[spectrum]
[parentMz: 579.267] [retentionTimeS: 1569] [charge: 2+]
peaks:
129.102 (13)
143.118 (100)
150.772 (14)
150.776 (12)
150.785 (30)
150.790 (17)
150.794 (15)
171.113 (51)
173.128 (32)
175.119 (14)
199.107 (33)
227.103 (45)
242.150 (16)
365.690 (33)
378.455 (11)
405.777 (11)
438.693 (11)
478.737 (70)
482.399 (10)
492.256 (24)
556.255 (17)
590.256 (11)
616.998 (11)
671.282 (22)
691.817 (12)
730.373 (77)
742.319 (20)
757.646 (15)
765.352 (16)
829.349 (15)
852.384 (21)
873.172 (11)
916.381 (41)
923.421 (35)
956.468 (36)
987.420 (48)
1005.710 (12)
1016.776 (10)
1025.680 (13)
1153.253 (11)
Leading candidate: AVASSADYM[Oxidation]AR 99%
Share of listed intensity explained: 43%; Backbone bonds with an ion: 7 of 10; Protein: ACT domain-containing protein (CHLRE_18g749447v5, A0A2K3CNJ5); Taxon: Chlamydomonas reinhardtii; Observed mass: 1156.519 Da; Residues the ladder does not order: A1-V2, Y8-A10
Marked peaks:
  175.119 y1
  556.255 y4
  671.282 y5
  742.319 y6
  829.349 y7
  916.381 y8
  987.420 y9
  171.113 b2
  242.150 b3
  492.256 y4-CH4SO
  765.352 y7-CH4SO
  852.384 y8-CH4SO
  923.421 y9-CH4SO
  143.118 a2

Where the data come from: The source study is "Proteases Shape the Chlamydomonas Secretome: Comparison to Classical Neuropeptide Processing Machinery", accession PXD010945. This sample is of Chlamydomonas reinhardtii origin. The sample: material: soluble secretome of mating gametes; extract: SDS-PAGE gel slice, tryptic digest. For digestion, trypsin was used. The instrument in this experiment was Orbitrap Fusion.